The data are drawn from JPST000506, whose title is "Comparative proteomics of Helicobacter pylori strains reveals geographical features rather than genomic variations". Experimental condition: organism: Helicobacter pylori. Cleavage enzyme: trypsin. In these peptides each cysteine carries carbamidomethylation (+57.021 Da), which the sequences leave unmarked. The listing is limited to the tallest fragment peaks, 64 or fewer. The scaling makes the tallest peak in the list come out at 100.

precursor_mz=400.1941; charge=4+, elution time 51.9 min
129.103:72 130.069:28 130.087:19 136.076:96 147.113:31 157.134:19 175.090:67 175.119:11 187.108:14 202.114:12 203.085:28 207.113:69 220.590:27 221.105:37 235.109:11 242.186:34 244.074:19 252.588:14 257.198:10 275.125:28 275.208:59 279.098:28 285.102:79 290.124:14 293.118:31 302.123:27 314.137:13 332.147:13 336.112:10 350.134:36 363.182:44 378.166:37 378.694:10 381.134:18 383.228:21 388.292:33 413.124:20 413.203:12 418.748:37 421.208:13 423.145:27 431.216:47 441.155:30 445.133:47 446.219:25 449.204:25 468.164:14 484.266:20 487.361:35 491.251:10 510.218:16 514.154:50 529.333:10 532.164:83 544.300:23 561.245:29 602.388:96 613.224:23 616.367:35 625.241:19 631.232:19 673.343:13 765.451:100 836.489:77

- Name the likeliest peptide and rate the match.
  M[Oxidation]HCSVMAYDVIKK
Estimated probability: 0.99
Runners-up: -

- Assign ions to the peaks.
  129.103: y1-H2O
130.087: y1-NH3
136.076: imm Y
147.113: y1
175.090: internal MA-CO
187.108: internal SV
203.085: internal MA
207.113: internal AY-CO
221.105: b2-CH4SO
235.109: internal AY
242.186: internal IK
257.198: y2-H2O
275.208: y2
279.098: internal YD
285.102: b2
350.134: internal AYD
378.166: internal YDV
381.134: b3-CH4SO
383.228: y6++
388.292: y3
418.748: y7++
445.133: b3
449.204: internal AYDV
468.164: b4-CH4SO
484.266: y8++
487.361: y4
491.251: internal YDVI
514.154: b4-H2O
532.164: b4
602.388: y5
613.224: b5-H2O
631.232: b5
765.451: y6
836.489: y7
Apparently also in the isolation window: HHGVIETSLDM[Oxidation]GMR/4 at m/z 400.44, with y1 175.119, b2 275.125, b3 332.147, y3 363.182, b4 431.216, y4 510.218, b5 544.300, y5 625.241, b6 673.343